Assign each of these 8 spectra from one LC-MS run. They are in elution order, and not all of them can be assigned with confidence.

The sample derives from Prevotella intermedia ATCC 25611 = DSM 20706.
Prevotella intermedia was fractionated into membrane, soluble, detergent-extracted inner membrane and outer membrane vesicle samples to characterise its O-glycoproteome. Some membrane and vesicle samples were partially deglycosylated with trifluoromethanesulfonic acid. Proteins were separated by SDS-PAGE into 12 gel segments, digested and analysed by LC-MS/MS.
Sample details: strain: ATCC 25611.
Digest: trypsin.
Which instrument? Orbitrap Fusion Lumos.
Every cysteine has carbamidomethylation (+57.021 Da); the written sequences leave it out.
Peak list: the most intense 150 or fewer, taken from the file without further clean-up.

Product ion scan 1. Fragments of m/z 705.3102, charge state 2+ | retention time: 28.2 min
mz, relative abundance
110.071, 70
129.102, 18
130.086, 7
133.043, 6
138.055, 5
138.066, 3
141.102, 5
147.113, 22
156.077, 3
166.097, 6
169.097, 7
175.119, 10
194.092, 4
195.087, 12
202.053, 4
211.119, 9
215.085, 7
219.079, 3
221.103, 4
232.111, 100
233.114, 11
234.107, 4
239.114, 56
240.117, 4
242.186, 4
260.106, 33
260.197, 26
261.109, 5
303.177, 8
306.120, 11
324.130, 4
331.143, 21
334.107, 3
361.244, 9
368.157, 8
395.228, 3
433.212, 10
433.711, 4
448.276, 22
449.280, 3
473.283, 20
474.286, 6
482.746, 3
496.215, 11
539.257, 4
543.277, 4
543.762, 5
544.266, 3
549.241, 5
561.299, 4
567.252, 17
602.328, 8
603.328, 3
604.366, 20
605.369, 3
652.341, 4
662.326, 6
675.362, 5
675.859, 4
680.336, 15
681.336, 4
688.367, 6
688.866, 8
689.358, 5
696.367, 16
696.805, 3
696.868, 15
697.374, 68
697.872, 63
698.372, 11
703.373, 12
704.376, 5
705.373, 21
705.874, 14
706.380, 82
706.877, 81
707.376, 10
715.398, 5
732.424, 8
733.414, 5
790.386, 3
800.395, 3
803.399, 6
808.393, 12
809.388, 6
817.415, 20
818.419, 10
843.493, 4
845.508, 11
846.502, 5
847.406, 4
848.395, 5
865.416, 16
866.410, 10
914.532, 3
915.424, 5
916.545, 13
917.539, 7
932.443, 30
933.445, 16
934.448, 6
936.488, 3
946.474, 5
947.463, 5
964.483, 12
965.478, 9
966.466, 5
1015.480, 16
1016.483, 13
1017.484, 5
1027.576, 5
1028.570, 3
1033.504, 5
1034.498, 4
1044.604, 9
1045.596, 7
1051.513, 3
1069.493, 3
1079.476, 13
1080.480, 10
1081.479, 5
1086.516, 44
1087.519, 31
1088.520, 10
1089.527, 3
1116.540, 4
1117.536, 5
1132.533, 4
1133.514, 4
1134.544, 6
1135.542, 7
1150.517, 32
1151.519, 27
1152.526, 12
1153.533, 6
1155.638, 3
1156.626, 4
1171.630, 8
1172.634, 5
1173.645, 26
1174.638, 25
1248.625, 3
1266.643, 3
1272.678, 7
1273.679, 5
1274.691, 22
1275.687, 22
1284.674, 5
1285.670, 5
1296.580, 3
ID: CVAM[Oxidation]DNTEGLQR, 0.99
Mods: oxidation on M4; Formula: C54H92N18O22S2; Calculated mass: 1408.6075 Da; Protein match: ATP synthase subunit beta (atpD, A0A0H5B424); Species: Prevotella intermedia; Precursor neutral mass: 1408.606 Da
Ions assigned: a1 = 133.043 | y1 = 175.119 | a2 = 232.111 | a2 isotope = 233.114 | b2 = 260.106 | b2 isotope = 261.109 | y2 = 303.177 | b3 = 331.143 | internal AM[Oxidation]D = 334.107 | y4 = 473.283 | y4 isotope = 474.286 | y10-NH3++ = 567.252 | y5 = 602.328 | y5 isotope = 603.328 | y6 = 703.373 | y6 isotope = 704.376 | y7-NH3 = 800.395 | y7 = 817.415 | y7 isotope = 818.419 | y8-NH3 = 915.424 | y8 = 932.443 | y8 isotope = 933.445 | y8 2nd isotope = 934.448 | y9-CH4SO = 1015.480 | y9-CH4SO isotope = 1016.483 | y9-CH4SO 2nd isotope = 1017.484 | y9 = 1079.476 | y9 isotope = 1080.480 | y9 2nd isotope = 1081.479 | y10-CH4SO = 1086.516 | y10-CH4SO isotope = 1087.519 | y10-CH4SO 2nd isotope = 1088.520 | y10-CH4SO 3rd isotope = 1089.527 | y10 = 1150.517 | y10 isotope = 1151.519 | y10 2nd isotope = 1152.526 | y10 3rd isotope = 1153.533

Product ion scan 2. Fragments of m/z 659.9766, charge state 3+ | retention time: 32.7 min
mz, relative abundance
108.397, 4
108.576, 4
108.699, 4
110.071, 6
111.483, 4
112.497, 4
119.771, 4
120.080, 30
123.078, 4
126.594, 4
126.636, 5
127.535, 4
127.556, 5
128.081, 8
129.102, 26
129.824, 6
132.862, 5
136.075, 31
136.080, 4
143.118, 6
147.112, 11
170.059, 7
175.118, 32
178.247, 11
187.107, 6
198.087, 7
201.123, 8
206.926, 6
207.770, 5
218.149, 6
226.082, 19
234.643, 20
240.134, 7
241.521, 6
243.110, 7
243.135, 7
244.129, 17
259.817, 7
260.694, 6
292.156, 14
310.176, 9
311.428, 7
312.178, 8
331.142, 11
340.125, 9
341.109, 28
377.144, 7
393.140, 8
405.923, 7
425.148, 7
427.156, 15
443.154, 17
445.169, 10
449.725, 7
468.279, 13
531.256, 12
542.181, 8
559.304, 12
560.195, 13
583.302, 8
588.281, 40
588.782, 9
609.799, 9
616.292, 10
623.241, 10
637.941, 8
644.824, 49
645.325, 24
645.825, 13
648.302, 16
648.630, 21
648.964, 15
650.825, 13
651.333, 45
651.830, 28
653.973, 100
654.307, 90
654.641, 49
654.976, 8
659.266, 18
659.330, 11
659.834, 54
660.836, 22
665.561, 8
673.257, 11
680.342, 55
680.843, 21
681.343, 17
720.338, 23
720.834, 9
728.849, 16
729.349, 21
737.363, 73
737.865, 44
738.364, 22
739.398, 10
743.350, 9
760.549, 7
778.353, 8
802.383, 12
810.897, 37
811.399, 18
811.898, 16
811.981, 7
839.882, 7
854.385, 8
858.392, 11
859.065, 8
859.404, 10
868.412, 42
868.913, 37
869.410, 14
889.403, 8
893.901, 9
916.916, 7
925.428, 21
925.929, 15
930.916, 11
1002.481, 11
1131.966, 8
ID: QNDFNALNYSLDDRHR, 0.99
Mods: none; Formula: C83H124N28O29; Calculated mass: 1976.9089 Da; Precursor neutral mass: 1976.908 Da
Ions assigned: immonium H = 110.071 | immonium F = 120.080 | immonium Y = 136.075 | y1 = 175.118 | internal SL = 201.123 | b2-NH3 = 226.082 | y3++ = 234.643 | b2 = 243.110 | y4++ = 292.156 | y2 = 312.178 | b3-H2O = 340.125 | b3-NH3 = 341.109 | internal NDF = 377.144 | y7++ = 449.725 | y3 = 468.279 | y8++ = 531.256 | y4 = 583.302 | y9++ = 588.281 | y9++ isotope = 588.782 | y10++ = 644.824 | y10++ isotope = 645.325 | y10++ 2nd isotope = 645.825 | precursor-H2O+++ = 653.973 | precursor-H2O+++ isotope = 654.307 | precursor-H2O+++ 2nd isotope = 654.641 | precursor-H2O+++ 3rd isotope = 654.976 | b6-NH3 = 673.257 | y11++ = 680.342 | y11++ isotope = 680.843 | y11++ 2nd isotope = 681.343 | y12-NH3++ = 728.849 | y12-NH3++ isotope = 729.349 | y12++ = 737.363 | y12++ isotope = 737.865 | y12++ 2nd isotope = 738.364 | y13-NH3++ = 802.383 | y13++ = 810.897 | y13++ isotope = 811.399 | y13++ 2nd isotope = 811.898 | y14++ = 868.412 | y14++ isotope = 868.913 | y14++ 2nd isotope = 869.410 | b15-NH3++ = 893.901 | y15-NH3++ = 916.916 | y15++ = 925.428 | y15++ isotope = 925.929

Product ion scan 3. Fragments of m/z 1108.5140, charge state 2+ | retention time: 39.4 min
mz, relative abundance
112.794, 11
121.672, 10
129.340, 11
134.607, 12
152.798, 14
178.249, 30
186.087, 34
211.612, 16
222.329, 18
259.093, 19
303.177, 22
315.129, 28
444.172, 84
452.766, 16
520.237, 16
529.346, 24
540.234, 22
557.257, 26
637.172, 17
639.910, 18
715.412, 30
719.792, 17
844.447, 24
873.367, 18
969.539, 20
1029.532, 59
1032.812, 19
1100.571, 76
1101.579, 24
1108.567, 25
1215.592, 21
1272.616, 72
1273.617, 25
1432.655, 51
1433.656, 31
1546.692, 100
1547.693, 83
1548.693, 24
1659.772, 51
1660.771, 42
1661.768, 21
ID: NAEEIINCGDAGQEGELIQR, 0.99
Mods: only the fixed ones; Formula: C89H146N28O36S; Calculated mass: 2215.0175 Da; Precursor neutral mass: 2215.013 Da
Ions assigned: b2 = 186.087 | internal EE = 259.093 | y2 = 303.177 | b3 = 315.129 | b4 = 444.172 | y4 = 529.346 | b5-NH3 = 540.234 | b5 = 557.257 | y6 = 715.412 | y7 = 844.447 | y9 = 1029.532 | y10 = 1100.571 | y10 isotope = 1101.579 | y11 = 1215.592 | y12 = 1272.616 | y12 isotope = 1273.617 | y13 = 1432.655 | y13 isotope = 1433.656 | y14 = 1546.692 | y14 isotope = 1547.693 | y14 2nd isotope = 1548.693 | y15 = 1659.772 | y15 isotope = 1660.771 | y15 2nd isotope = 1661.768

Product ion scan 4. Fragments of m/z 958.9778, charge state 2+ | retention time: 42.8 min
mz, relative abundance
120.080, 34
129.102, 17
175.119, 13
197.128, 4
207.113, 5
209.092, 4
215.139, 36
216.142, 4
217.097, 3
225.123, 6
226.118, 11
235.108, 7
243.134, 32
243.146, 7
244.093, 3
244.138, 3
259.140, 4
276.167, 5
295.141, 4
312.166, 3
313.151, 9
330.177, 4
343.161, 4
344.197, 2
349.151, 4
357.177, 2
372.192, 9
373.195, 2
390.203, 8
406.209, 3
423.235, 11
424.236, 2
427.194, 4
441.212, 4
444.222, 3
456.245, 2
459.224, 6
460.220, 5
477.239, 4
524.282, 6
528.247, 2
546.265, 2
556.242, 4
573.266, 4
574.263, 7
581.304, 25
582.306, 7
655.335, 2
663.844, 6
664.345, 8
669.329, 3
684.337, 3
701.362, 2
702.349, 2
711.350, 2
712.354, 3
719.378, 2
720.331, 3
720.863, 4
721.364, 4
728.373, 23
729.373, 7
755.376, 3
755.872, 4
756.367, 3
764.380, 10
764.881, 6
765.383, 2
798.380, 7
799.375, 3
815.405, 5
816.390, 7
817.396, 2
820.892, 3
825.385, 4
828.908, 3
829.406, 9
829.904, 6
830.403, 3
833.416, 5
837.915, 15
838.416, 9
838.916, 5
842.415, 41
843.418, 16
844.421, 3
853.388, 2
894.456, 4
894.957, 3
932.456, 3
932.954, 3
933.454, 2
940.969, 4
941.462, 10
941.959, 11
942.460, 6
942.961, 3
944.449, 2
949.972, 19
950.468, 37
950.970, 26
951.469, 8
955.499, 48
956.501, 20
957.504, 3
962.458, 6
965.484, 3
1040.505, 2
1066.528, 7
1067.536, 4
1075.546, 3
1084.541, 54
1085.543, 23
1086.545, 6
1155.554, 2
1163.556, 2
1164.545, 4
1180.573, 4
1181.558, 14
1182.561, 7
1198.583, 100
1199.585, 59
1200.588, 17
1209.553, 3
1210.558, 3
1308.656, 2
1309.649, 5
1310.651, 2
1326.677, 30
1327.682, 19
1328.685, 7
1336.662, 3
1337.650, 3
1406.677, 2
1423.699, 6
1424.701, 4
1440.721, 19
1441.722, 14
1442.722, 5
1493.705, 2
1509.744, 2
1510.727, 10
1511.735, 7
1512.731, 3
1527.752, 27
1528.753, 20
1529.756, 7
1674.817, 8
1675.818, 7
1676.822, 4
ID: ELFSNKNELNFGTFTR, 0.99
Mods: none; Formula: C86H129N23O27; Calculated mass: 1915.9428 Da; Precursor neutral mass: 1915.941 Da
Ions assigned: immonium F = 120.080 | y1 = 175.119 | internal FS-CO = 207.113 | a2 = 215.139 | a2 isotope = 216.142 | internal FS-H2O = 217.097 | b2-H2O = 225.123 | internal FS = 235.108 | b2 = 243.134 | internal NK = 243.146 | internal NE = 244.093 | b2 isotope = 244.138 | y2-NH3 = 259.140 | y2 = 276.167 | internal SNK-H2O = 312.166 | internal SNK = 330.177 | internal FSN = 349.151 | internal NEL = 357.177 | b3-H2O = 372.192 | b3-H2O isotope = 373.195 | b3 = 390.203 | y3-NH3 = 406.209 | y3 = 423.235 | y3 isotope = 424.236 | internal SNKN = 444.222 | b4-H2O = 459.224 | b4 = 477.239 | y4 = 524.282 | b5-H2O = 573.266 | y5 = 581.304 | y5 isotope = 582.306 | y11-NH3++ = 655.335 | y11++ = 663.844 | y11++ isotope = 664.345 | b6-H2O = 701.362 | b6-NH3 = 702.349 | y6-NH3 = 711.350 | y12-NH3++ = 712.354 | b6 = 719.378 | y12++ = 720.863 | y12++ isotope = 721.364 | y6 = 728.373 | y6 isotope = 729.373 | y13-H2O++ = 755.376 | y13-NH3++ = 755.872 | y13-NH3++ isotope = 756.367 | y13++ = 764.380 | y13++ isotope = 764.881 | y13++ 2nd isotope = 765.383 | b7-H2O = 815.405 | b7-NH3 = 816.390 | b7-NH3 isotope = 817.396 | y7-NH3 = 825.385 | y14-H2O++ = 828.908 | y14-NH3++ = 829.406 | y14-NH3++ isotope = 829.904 | y14-NH3++ 2nd isotope = 830.403 | b7 = 833.416 | y14++ = 837.915 | y14++ isotope = 838.416 | y14++ 2nd isotope = 838.916 | y7 = 842.415 | y7 isotope = 843.418 | y7 2nd isotope = 844.421 | y15++ = 894.456 | y15++ isotope = 894.957 | b8-H2O = 944.449 | precursor-H2O++ = 949.972 | precursor-NH3++ = 950.468 | precursor-NH3++ isotope = 950.970 | precursor-NH3++ 2nd isotope = 951.469 | y8 = 955.499 | y8 isotope = 956.501 | y8 2nd isotope = 957.504 | b8 = 962.458 | y9-H2O = 1066.528 | y9-H2O isotope = 1067.536 | b9 = 1075.546 | y9 = 1084.541 | y9 isotope = 1085.543 | y9 2nd isotope = 1086.545 | y10-H2O = 1180.573 | y10-NH3 = 1181.558 | y10-NH3 isotope = 1182.561 | y10 = 1198.583 | y10 isotope = 1199.585 | y10 2nd isotope = 1200.588 | a11 = 1308.656 | y11-NH3 = 1309.649 | y11-NH3 isotope = 1310.651 | y11 = 1326.677 | y11 isotope = 1327.682 | y11 2nd isotope = 1328.685 | b11 = 1336.662 | y12-NH3 = 1423.699 | y12-NH3 isotope = 1424.701 | y12 = 1440.721 | y12 isotope = 1441.722 | y12 2nd isotope = 1442.722 | y13-H2O = 1509.744 | y13-NH3 = 1510.727 | y13-NH3 isotope = 1511.735 | y13-NH3 2nd isotope = 1512.731 | y13 = 1527.752 | y13 isotope = 1528.753 | y13 2nd isotope = 1529.756 | y14 = 1674.817 | y14 isotope = 1675.818 | y14 2nd isotope = 1676.822

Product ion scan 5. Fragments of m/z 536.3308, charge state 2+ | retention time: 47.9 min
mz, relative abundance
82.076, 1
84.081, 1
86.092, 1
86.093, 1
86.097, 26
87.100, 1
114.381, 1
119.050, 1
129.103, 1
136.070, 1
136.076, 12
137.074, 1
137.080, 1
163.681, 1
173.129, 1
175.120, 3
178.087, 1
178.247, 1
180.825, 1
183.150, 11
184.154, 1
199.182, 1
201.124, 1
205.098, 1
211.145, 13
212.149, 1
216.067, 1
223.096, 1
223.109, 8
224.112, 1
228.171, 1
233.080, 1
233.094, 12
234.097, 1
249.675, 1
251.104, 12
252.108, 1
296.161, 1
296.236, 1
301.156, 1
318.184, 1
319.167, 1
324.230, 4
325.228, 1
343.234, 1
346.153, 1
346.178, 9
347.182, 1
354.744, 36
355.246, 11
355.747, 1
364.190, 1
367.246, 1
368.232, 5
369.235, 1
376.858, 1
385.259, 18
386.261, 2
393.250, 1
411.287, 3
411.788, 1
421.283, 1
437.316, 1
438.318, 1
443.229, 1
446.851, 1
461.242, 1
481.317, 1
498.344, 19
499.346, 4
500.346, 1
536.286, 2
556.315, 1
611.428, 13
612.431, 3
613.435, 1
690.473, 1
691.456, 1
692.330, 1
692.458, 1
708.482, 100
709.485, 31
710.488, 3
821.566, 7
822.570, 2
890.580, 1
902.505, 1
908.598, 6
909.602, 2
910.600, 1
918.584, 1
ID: YSLPIIPLR, 0.99
Mods: none; Formula: C52H86N12O12; Calculated mass: 1070.6488 Da; Precursor neutral mass: 1070.647 Da
Ions assigned: immonium L/I = 86.097 | immonium L/I isotope = 87.100 | immonium Y = 136.076 | immonium Y isotope = 137.080 | internal SL-CO = 173.129 | y1 = 175.120 | internal LP-CO = 183.150 | internal LP-CO isotope = 184.154 | internal SL = 201.124 | internal LP = 211.145 | internal LP isotope = 212.149 | a2 = 223.109 | a2 isotope = 224.112 | b2-H2O = 233.094 | b2-H2O isotope = 234.097 | y4++ = 249.675 | b2 = 251.104 | b2 isotope = 252.108 | internal LPI = 324.230 | b3-H2O = 346.178 | b3-H2O isotope = 347.182 | y6++ = 354.744 | y6++ isotope = 355.246 | y6++ 2nd isotope = 355.747 | b3 = 364.190 | y3-H2O = 367.246 | y3-NH3 = 368.232 | y3-NH3 isotope = 369.235 | y3 = 385.259 | y3 isotope = 386.261 | y7++ = 411.287 | y7++ isotope = 411.788 | internal PIIP = 421.283 | internal LPII = 437.316 | internal LPII isotope = 438.318 | b4-H2O = 443.229 | b4 = 461.242 | y4-NH3 = 481.317 | y4 = 498.344 | y4 isotope = 499.346 | y4 2nd isotope = 500.346 | b5-H2O = 556.315 | y5 = 611.428 | y5 isotope = 612.431 | y5 2nd isotope = 613.435 | y6-NH3 = 691.456 | y6-NH3 isotope = 692.458 | y6 = 708.482 | y6 isotope = 709.485 | y6 2nd isotope = 710.488 | y7 = 821.566 | y7 isotope = 822.570 | y8-H2O = 890.580 | y8 = 908.598 | y8 isotope = 909.602 | y8 2nd isotope = 910.600

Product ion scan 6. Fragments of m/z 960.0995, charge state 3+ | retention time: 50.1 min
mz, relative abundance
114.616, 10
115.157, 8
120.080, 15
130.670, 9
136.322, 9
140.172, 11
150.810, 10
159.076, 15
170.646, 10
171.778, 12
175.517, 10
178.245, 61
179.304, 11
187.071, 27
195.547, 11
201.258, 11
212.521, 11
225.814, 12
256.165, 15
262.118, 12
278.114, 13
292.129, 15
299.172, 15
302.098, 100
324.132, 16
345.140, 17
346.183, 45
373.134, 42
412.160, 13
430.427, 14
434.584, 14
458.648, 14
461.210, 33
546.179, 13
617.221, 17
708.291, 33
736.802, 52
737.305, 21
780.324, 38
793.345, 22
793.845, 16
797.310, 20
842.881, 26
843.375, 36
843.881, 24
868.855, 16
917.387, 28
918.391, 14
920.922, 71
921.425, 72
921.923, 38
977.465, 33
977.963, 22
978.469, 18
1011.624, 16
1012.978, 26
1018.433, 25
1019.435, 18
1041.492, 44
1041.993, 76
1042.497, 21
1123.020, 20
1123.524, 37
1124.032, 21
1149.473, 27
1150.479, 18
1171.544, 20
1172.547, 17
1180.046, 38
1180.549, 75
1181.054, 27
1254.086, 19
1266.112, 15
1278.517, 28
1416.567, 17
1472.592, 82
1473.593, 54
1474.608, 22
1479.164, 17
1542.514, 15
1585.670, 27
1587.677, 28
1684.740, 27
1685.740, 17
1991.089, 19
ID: ADDAFNYGAIGVVIGHEMTHGFDDNGR, 0.99
Mods: none; Formula: C124H180N36O42S; Calculated mass: 2877.2777 Da; Precursor neutral mass: 2877.277 Da
Ions assigned: immonium F = 120.080 | a2 = 159.076 | b2 = 187.071 | internal GVV = 256.165 | internal FN = 262.118 | internal NY = 278.114 | internal YGA = 292.129 | internal GAIG = 299.172 | b3 = 302.098 | internal GHE = 324.132 | a4 = 345.140 | y3 = 346.183 | b4 = 373.134 | y4 = 461.210 | b6-NH3 = 617.221 | y12++ = 708.291 | y13++ = 736.802 | y13++ isotope = 737.305 | y7 = 780.324 | y14++ = 793.345 | y14++ isotope = 793.845 | b7 = 797.310 | y15++ = 842.881 | y15++ isotope = 843.375 | y15++ 2nd isotope = 843.881 | y8 = 917.387 | y8 isotope = 918.391 | y17++ = 920.922 | y17++ isotope = 921.425 | y17++ 2nd isotope = 921.923 | y18++ = 977.465 | y18++ isotope = 977.963 | y18++ 2nd isotope = 978.469 | y19++ = 1012.978 | y9 = 1018.433 | y9 isotope = 1019.435 | y20++ = 1041.492 | y20++ isotope = 1041.993 | y20++ 2nd isotope = 1042.497 | y21++ = 1123.020 | y21++ isotope = 1123.524 | y21++ 2nd isotope = 1124.032 | y10 = 1149.473 | y10 isotope = 1150.479 | y22++ = 1180.046 | y22++ isotope = 1180.549 | y22++ 2nd isotope = 1181.054 | y11 = 1278.517 | y13 = 1472.592 | y13 isotope = 1473.593 | y13 2nd isotope = 1474.608 | y14 = 1585.670 | y15 = 1684.740 | y15 isotope = 1685.740

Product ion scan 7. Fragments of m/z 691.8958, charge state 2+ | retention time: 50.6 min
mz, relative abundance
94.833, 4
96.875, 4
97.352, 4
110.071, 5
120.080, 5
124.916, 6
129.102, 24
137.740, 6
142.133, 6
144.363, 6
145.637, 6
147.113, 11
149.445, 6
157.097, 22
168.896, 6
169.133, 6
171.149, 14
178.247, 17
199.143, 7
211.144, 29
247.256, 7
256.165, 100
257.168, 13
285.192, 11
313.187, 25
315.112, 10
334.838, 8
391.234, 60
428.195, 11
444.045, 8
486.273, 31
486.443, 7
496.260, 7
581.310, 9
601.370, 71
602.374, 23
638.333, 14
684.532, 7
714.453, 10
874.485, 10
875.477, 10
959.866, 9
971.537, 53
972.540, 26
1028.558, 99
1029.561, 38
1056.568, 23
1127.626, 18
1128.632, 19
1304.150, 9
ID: GVVVGPCIPLPFK, 0.99
Mods: only the fixed ones; Formula: C66H107N15O15S; Calculated mass: 1381.7792 Da; Precursor neutral mass: 1381.777 Da
Ions assigned: immonium F = 120.080 | a2 = 129.102 | y1 = 147.113 | b2 = 157.097 | internal VV-CO = 171.149 | internal VV = 199.143 | internal IP = 211.144 | b3 = 256.165 | b3 isotope = 257.168 | internal GPC = 315.112 | y3 = 391.234 | internal GPCI = 428.195 | y8++ = 486.273 | internal PCIPL = 581.310 | y5 = 601.370 | y5 isotope = 602.374 | y6 = 714.453 | y7 = 874.485 | y8 = 971.537 | y8 isotope = 972.540 | y9 = 1028.558 | y9 isotope = 1029.561 | y10 = 1127.626 | y10 isotope = 1128.632

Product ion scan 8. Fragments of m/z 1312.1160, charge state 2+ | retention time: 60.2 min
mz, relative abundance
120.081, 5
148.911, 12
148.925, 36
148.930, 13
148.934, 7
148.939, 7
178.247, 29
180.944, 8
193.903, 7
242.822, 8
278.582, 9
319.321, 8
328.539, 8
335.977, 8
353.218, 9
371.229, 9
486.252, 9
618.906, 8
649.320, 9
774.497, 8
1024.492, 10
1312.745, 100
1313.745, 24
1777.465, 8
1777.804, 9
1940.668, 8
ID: KEIDYIFDMDDDDLAAFQLFAK, 0.60
Precursor neutral mass: 2622.217 Da
Ions assigned: immonium F = 120.081 | b3-H2O = 353.218 | b3 = 371.229 | b4 = 486.252 | b5 = 649.320 | b8 = 1024.492